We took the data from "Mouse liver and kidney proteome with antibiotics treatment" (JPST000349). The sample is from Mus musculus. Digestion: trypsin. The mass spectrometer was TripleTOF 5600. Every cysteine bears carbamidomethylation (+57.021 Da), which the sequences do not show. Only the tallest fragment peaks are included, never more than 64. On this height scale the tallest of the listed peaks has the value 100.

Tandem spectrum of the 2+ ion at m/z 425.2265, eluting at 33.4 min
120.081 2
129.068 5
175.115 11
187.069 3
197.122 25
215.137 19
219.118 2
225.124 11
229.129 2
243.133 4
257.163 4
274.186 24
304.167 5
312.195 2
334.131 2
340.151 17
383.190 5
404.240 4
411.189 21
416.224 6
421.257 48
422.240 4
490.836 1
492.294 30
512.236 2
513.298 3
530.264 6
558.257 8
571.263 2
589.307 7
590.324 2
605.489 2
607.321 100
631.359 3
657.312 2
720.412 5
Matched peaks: 274.186 y_2 +VR, 421.257 y_3 +F, 492.294 y_4 +A, 607.321 y_5 +D, 304.167 y_5++, 720.412 y_6 +I, 243.133 b_2 +EI, 257.163 y_2-NH3, 589.307 y_5-H2O, 225.124 b_2-H2O, 340.151 b_3-H2O, 411.189 b_4-H2O, 558.257 b_5-H2O, 657.312 b_6-H2O, 215.137 a_2, 416.224 precursor-H2O++, 120.081 imm. F
Top hit: EIDAFVR
Match probability: 0.99
Modifications: none
Theoretical neutral mass: 848.4392 Da
Explained intensity: 79%
Cleavages seen: 5 of 6
Protein match: Choline dehydrogenase, mitochondrial (Chdh, Q8BJ64)
Taxon: Mus musculus
Precursor neutral mass: 848.438 Da